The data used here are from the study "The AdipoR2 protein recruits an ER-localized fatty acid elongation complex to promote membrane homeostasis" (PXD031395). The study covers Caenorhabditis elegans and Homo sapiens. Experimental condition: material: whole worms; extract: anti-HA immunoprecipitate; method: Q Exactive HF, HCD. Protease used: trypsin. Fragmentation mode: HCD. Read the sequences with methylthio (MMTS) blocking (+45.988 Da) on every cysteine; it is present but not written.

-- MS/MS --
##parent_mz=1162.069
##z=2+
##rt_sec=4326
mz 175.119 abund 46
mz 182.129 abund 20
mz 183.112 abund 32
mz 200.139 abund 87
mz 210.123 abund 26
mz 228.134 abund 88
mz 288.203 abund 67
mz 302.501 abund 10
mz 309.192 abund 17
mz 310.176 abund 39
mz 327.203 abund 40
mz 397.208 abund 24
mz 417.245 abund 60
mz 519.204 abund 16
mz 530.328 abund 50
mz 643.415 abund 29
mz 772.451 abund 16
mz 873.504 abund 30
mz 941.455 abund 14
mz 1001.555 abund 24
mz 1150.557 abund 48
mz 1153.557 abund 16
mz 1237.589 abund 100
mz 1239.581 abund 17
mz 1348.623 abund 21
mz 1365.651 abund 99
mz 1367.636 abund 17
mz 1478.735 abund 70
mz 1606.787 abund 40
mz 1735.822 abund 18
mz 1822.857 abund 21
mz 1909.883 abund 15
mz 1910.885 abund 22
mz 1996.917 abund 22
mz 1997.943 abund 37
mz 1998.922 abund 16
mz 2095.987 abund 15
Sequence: QVVSSSEQLQSCQTEIIELR
Estimated confidence: very high
Not ruled out: nothing close
Modifications: only the fixed ones
Chemical formula: C95H163N27O36S2
Monoisotopic mass: 2322.1195 Da
Matched intensity: 88%
Backbone bonds with an ion: 18 of 19
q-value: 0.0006
Order not fixed by the main ion series: Q1-V2
Fragment ions: 175.119 -> y1+, 200.139 -> a2+, 210.123 -> b2-H2O+, 228.134 -> b2+, 288.203 -> y2+, 309.192 -> b3-H2O+, 310.176 -> b3-NH3+, 327.203 -> b3+, 397.208 -> b4-NH3+, 417.245 -> y3+, 530.328 -> y4+, 643.415 -> y5+, 772.451 -> y6+, 873.504 -> y7+, 941.455 -> b9-NH3+, 1001.555 -> y8+, 1150.557 -> y9+, 1153.557 -> parent-NH3++, 1237.589 -> y10+, 1348.623 -> y11-NH3+, 1365.651 -> y11+, 1478.735 -> y12+, 1606.787 -> y13+, 1735.822 -> y14+, 1822.857 -> y15+, 1909.883 -> y16+, 1910.885 -> y16+ isotope, 1996.917 -> y17+, 2095.987 -> y18+